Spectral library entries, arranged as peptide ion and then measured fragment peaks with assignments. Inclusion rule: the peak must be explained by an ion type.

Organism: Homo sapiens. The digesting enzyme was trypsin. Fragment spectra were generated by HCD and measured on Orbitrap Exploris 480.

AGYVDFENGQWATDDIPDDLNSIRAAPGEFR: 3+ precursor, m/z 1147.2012
(120.081, 12.7) [imm. F] (136.076, 82.3) [imm. Y] (175.119, 16.3) [y(1)] (292.129, 46.4) [b(3)] (322.187, 35.4) [y(2)] (552.298, 9.4) [y(10)²⁺]
(605.300, 19.3) [y(5)] (665.862, 41.9) [y(12)²⁺] (723.377, 45.0) [y(13)²⁺] (829.417, 100.0) [y(15)²⁺] (885.959, 92.1) [y(16)²⁺] (943.472, 49.3) [y(17)²⁺]
(953.400, 9.2) [b(9)] (1000.987, 25.0) [y(18)²⁺] (1051.520, 53.5) [y(19)²⁺] (1078.514, 10.3) [y(20)-NH3²⁺] (1087.033, 70.9) [y(20)²⁺] (1180.068, 59.9) [y(21)²⁺]
(1235.587, 10.2) [y(22)-NH3²⁺] (1272.606, 31.8) [y(23)²⁺] (1329.634, 23.3) [y(24)²⁺] (1330.136, 42.5) [y(24)²⁺ 13C] (1385.648, 17.7) [y(25)-NH3²⁺] (1394.152, 13.6) [y(25)²⁺]
(1394.648, 36.2) [y(25)²⁺ 13C] (1467.679, 18.8) [y(26)²⁺] (1525.198, 22.8) [y(27)²⁺] (1640.805, 10.2) [y(15)-NH3]
Posterior probability: 99%

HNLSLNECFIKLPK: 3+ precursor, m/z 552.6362
(120.081, 69.3) [imm. F] (129.102, 100.0) [y(1)-H2O] (130.086, 13.3) [y(1)-NH3] (147.113, 28.1) [y(1)] (173.128, 14.4) [internal-LS-CO] (200.139, 12.4) [internal-NL-CO]
(201.123, 12.6) [internal-LS] (226.155, 17.8) [y(2)-H2O] (228.133, 15.2) [internal-NL] (242.186, 11.0) [internal-IK] (244.165, 79.8) [y(2)] (252.109, 30.9) [b(2)]
(347.182, 10.2) [b(3)-H2O] (357.251, 22.9) [y(3)] (365.192, 17.7) [b(3)] (434.213, 23.9) [b(4)-H2O] (452.224, 29.2) [b(4)] (485.343, 15.7) [y(4)]
(502.337, 11.1) [internal-FIKL] (547.298, 19.5) [b(5)-H2O] (565.307, 18.7) [b(5)] (598.429, 13.4) [y(5)] (679.351, 30.9) [b(6)] (745.501, 14.1) [y(6)]
(808.395, 10.0) [b(7)] (848.511, 13.1) [y(7)]
Posterior probability: 99%

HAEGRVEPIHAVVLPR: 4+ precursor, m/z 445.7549
(175.119, 31.8) [y(1)] (181.109, 14.0) [a(2)] (209.104, 26.1) [b(2)] (255.144, 25.7) [y(2)-NH3] (272.171, 22.9) [y(2)] (376.196, 47.7) [b(10)³⁺]
(385.256, 18.7) [y(3)] (390.192, 29.8) [b(7)²⁺] (438.718, 62.2) [b(8)²⁺] (484.324, 59.8) [y(4)] (495.261, 100.0) [b(9)²⁺] (563.790, 21.0) [b(10)²⁺]
(583.391, 50.8) [y(5)] (654.428, 59.1) [y(6)] (989.514, 16.8) [b(9)]
Posterior probability: 99%